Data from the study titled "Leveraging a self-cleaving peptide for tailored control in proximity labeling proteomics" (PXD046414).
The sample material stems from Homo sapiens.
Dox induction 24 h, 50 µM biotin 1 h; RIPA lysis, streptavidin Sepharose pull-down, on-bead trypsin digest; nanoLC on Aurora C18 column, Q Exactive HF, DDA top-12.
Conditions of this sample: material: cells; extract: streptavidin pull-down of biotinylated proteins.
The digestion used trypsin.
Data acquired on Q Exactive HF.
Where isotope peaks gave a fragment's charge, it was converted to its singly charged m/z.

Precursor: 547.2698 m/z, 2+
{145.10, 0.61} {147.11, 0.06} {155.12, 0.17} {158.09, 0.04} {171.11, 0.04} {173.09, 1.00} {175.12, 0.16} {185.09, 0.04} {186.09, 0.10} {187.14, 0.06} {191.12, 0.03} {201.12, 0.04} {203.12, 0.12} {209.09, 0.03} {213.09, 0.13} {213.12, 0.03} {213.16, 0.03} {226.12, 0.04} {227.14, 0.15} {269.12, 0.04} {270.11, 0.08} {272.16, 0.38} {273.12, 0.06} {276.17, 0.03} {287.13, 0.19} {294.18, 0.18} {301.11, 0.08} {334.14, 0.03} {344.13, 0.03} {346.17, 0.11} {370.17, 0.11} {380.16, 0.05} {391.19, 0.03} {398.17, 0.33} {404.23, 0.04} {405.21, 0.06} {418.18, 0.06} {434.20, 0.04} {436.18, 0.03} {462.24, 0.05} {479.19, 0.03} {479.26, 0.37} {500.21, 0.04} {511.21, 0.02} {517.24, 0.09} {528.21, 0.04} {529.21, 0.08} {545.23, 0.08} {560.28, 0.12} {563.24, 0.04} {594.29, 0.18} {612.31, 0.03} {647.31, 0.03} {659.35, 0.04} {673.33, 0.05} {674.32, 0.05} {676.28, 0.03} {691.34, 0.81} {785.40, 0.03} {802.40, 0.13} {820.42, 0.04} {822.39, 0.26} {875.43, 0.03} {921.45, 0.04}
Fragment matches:
a2	145.10
y1	147.11
int GQ-CO	158.09
int AV	171.11
b2	173.09
int PD-CO	185.09
int GQ	186.09
int PD	213.09
int PDG	270.11
b3	272.16
y2-H2O	276.17
y2	294.18
int DGQ	301.11
int MPD	344.13
y6 2+	346.17
int PDGQ	398.17
y3-H2O	404.23
y3-NH3	405.21
y4-NH3	462.24
y4	479.26
int PDGQF	545.23
y5	594.29
y6-H2O	673.33
y6	691.34
y7	822.39
y8	921.45
Leading candidate: TAVMPDGQFK (prob. 99%)
Modified residues: none; Formula: C48H76N12O15S; Precursor error: -2.1 ppm; Explained intensity: 69%; Bonds covered: 7 of 9; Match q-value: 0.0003; From protein: Peroxiredoxin-1 (PRDX1, Q06830); Taxon: Homo sapiens; Cleavage: one end was not made by the enzyme; Order not shown by the fragments: T1-A2, G7-Q8